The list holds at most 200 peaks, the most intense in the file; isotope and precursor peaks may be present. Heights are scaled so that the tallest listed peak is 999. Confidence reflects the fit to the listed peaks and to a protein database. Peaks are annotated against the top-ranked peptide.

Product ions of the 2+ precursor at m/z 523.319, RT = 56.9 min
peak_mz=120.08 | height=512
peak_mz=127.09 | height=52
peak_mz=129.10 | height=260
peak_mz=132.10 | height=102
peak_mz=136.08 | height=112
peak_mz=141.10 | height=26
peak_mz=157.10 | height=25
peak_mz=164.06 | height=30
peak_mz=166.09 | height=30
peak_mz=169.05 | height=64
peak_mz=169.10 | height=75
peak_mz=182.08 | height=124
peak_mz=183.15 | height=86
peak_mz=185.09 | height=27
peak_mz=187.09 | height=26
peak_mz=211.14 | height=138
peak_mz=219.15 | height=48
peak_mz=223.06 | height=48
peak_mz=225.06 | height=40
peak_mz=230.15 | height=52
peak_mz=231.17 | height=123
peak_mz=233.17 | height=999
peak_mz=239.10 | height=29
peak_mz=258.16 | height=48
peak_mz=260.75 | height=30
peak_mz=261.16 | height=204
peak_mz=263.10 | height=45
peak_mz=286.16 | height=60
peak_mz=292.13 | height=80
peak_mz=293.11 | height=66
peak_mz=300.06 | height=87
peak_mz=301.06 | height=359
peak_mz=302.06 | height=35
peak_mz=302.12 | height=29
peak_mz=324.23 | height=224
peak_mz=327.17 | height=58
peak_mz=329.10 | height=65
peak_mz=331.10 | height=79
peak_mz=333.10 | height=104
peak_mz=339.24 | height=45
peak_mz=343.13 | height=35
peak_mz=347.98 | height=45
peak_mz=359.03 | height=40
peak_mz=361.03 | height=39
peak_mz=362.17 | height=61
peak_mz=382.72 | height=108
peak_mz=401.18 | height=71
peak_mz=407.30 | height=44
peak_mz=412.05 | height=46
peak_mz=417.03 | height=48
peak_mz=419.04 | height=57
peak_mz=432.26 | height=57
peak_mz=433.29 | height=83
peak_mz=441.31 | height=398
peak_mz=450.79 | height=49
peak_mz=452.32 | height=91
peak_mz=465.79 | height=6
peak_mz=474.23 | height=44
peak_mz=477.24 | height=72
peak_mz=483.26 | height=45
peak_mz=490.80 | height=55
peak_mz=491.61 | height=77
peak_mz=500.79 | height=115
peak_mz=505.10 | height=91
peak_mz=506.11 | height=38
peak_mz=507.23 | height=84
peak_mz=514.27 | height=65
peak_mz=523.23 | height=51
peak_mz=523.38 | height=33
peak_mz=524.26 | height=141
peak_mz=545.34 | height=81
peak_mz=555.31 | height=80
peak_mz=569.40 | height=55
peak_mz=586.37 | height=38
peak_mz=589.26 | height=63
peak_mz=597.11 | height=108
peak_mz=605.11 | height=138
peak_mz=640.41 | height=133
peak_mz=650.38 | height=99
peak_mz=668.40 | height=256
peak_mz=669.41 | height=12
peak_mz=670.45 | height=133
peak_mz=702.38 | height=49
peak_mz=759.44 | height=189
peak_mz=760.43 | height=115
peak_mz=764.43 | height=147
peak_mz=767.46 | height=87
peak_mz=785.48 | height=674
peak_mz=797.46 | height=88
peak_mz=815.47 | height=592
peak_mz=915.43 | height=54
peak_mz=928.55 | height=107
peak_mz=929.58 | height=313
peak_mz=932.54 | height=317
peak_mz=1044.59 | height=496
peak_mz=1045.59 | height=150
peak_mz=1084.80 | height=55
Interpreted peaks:
y2	231.17
y4	441.31
y5	569.40
y6	670.45
y7	785.48
y8	932.54
b2	261.16
b4	477.24
b6	702.38
b7	815.47
b8	928.55
y7-H2O	767.46
b7-H2O	797.46
a2	233.17
int PLI	324.23
int KPL	339.24
int KPLI	452.32
Candidate peptides: {"LFDTKPLIV": 0.99}
Modifications: none | Monoisotopic mass: 1044.6219 Da | Matched intensity: 37% | Backbone bonds with an ion: 8 of 8 | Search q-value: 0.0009 | Protein match: Calnexin (CANX, P27824) | Residues: 140-148 | Protein's organism: Homo sapiens | Order not fixed by the main ion series: none

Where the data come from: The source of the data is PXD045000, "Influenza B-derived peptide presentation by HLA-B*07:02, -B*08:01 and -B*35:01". Sample from Homo sapiens. Sample conditions: strain: C1R.B*07:02; material: B-lymphoblastoid cells; genotype: transfected with HLA-B*07:02; treatment: uninfected; extract: HLA class I peptides immunopurified with W6/32 antibody; fraction: pool 6. Digestion protocol: none (no protease). Mass spectrometer: Q Exactive.